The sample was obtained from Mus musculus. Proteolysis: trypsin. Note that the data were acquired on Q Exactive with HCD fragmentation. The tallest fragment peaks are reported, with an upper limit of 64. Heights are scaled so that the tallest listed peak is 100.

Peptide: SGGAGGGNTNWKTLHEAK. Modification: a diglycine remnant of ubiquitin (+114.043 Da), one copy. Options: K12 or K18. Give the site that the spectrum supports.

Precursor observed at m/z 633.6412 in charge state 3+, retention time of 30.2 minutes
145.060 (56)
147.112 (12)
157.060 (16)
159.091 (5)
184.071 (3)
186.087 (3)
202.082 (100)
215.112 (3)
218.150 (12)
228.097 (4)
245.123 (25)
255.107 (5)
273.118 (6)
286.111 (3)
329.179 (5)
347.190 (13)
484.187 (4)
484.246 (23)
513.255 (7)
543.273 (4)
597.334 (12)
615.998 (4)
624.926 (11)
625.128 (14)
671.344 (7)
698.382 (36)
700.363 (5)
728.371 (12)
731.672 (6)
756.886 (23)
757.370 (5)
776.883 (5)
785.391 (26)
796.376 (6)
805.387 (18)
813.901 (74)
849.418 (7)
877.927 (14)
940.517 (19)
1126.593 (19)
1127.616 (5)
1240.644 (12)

y4+ at 484.246, y5+ at 597.334 and y6+ at 698.382 can be matched with the modification on K12, but not with it on K18. The modification lies on K12, hence SGGAGGGNTNWK[GG]TLHEAK.

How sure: 99%
What each peak is:
202.082: b3+
813.901: y14++
145.060: b2+
698.382: y6+
785.391: y13++
245.123: a4+
484.246: y4+
756.886: y12++
1126.593: y8+
940.517: y7+
805.387: y14-NH3++
877.927: y16++
347.190: y3+
597.334: y5+
1240.644: y9+
147.112: y1+
728.371: y11++
218.150: y2+
849.418: y15++
671.344: y10++
273.118: b4+
329.179: y3-H2O+
776.883: y13-NH3++
255.107: b4-H2O+
159.091: immonium W
186.087: int. GGA
184.071: b3-H2O+